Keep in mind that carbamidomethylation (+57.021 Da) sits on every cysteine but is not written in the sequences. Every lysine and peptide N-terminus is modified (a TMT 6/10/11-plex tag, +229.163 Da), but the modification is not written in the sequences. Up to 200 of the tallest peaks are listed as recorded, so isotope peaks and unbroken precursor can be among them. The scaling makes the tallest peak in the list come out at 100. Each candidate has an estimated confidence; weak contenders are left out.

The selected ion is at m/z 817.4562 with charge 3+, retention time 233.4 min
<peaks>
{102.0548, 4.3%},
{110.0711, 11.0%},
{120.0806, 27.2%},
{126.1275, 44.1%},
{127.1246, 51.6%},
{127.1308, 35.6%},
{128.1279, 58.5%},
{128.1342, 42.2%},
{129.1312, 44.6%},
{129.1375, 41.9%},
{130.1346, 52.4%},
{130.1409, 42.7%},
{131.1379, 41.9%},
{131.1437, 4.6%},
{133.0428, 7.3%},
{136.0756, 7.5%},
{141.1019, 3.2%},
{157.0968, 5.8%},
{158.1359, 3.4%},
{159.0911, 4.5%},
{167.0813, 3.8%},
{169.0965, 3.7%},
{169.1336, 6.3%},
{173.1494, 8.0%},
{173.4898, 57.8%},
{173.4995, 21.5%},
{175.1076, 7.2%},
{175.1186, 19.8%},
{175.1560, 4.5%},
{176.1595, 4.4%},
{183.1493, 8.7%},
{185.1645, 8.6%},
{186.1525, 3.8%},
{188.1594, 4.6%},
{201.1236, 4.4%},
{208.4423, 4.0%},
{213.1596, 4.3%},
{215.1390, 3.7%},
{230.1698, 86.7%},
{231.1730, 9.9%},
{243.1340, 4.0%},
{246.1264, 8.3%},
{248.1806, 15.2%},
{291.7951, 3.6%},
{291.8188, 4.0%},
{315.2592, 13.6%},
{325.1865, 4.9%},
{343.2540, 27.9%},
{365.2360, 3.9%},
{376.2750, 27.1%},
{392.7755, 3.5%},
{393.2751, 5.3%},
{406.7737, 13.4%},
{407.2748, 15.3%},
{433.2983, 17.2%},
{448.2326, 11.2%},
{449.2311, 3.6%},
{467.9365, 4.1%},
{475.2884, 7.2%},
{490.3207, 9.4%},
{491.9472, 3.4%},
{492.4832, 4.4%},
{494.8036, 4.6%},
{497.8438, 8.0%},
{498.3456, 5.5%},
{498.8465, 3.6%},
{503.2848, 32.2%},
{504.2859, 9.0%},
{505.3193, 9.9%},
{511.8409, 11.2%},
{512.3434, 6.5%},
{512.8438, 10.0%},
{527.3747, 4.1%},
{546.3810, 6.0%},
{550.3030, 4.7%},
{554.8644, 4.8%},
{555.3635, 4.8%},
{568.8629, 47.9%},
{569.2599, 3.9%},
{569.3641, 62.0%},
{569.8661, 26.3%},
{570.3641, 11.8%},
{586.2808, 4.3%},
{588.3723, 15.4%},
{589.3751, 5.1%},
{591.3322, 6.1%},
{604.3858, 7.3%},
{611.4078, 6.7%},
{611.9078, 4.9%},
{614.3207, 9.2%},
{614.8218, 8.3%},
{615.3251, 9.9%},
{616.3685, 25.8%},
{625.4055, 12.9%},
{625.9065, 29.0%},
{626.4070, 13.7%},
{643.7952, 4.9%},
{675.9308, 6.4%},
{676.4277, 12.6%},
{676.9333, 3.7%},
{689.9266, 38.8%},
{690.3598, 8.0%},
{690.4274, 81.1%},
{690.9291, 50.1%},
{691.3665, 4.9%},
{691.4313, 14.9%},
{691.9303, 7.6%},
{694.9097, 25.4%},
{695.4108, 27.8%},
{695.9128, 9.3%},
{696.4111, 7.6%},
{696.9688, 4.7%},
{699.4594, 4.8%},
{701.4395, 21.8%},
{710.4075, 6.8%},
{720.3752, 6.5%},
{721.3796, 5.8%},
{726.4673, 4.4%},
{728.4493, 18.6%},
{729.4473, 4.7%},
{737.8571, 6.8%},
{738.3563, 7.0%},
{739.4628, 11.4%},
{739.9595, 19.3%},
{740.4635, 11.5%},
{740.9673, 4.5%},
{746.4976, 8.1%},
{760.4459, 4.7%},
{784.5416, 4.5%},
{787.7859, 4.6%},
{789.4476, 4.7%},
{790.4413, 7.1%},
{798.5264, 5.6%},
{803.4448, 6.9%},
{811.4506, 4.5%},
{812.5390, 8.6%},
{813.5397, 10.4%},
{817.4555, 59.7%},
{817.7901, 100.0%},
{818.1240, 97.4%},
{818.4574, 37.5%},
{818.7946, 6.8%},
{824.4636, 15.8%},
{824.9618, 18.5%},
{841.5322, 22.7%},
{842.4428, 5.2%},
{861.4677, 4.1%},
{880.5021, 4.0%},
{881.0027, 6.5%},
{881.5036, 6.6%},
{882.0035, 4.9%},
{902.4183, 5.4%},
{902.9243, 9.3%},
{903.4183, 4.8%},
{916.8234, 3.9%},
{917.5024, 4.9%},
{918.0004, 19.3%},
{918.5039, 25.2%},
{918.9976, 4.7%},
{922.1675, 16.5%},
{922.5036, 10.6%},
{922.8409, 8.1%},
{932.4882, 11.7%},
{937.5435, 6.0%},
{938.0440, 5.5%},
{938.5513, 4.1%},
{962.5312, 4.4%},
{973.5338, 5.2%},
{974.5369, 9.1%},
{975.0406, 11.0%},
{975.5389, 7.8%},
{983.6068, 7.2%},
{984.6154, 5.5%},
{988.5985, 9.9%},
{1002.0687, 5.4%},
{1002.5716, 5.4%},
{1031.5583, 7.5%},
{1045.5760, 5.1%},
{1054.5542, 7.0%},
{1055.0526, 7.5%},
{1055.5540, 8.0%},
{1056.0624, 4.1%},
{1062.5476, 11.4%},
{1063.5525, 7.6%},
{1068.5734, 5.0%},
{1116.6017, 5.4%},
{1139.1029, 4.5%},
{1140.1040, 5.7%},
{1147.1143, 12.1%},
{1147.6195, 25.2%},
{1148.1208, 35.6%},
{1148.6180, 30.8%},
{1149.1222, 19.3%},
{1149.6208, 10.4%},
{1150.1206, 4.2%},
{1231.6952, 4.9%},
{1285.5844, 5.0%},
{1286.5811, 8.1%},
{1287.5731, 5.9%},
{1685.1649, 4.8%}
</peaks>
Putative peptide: LCLPSFDKVELLECIR
Confidence: 99%
Next best: none
Chemical formula: C104[13C]8H186N24[15N]2O30S2
Calculated monoisotopic mass: 2449.3479 Da
Error: -0.4 ppm
Explained intensity: 49%
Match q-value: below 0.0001
Protein: Branched-chain-amino-acid aminotransferase, mitochondrial (BCAT2, A0A8D1P2D0)
Position in protein: 340-355
Stretches of unproven order: P4-D7, C14-I15
Fragment annotation: 102.05 E immonium, 120.08 F immonium, 126.13 tag reporter, 127.12 tag reporter, 127.13 tag reporter, 128.13 tag reporter, 128.13 tag reporter, 129.13 tag reporter, 129.14 tag reporter, 130.13 tag reporter, 130.14 tag reporter, 131.14 tag reporter, 131.14 tag reporter, 133.04 C(cam) immonium, 175.12 y1, 230.17 tag ion, 231.17 tag ion M+1, 315.26 a1, 343.25 b1, 448.23 y3, 475.29 a2, 503.28 b2, 504.29 b2 M+1, 588.37 a3, 589.38 a3 M+1, 616.37 b3, 690.36 y5, 691.37 y5 M+1, 694.91 y9^2, 695.41 b4-18, 696.41 b4-18 M+1, 699.46 int(KVEL), 710.41 b8^2, 803.44 y6, 811.45 precursor-18^3, 817.46 precursor^3, 817.79 precursor^3 M+1, 818.12 precursor^3 M+2, 818.46 precursor^3 M+3, 824.46 b10^2, 824.96 b10^2 M+1, 881.00 b11^2, 881.50 b11^2 M+1, 882.00 b11^2 M+2, 918.00 y13^2, 918.50 y13^2 M+1, 919.00 y13^2 M+2, 932.49 y7, 937.54 b12^2, 938.04 b12^2 M+1, 938.55 b12^2 M+2, 974.54 y14^2, 975.04 y14^2 M+1, 975.54 y14^2 M+2, 1002.07 b13^2, 1002.57 b13^2 M+1, 1031.56 y8, 1054.55 y15^2, 1055.05 y15^2 M+1, 1055.55 y15^2 M+2, 1056.06 y15^2 M+3, 1062.55 b7, 1063.55 b7 M+1

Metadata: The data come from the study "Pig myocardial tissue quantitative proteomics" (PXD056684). Biological source: Sus scrofa domesticus. Myocardial proteins were digested with trypsin on 30K filters and labelled with TMT10plex. Peptides were separated on a 50 cm C18 nano-column with a 300 min gradient and analysed on an Orbitrap Fusion by DDA with HCD fragmentation. Conditions of this sample: strain: Large White; material: myocardial tissue. Enzyme: trypsin. Data were collected with HCD fragmentation on Orbitrap Fusion.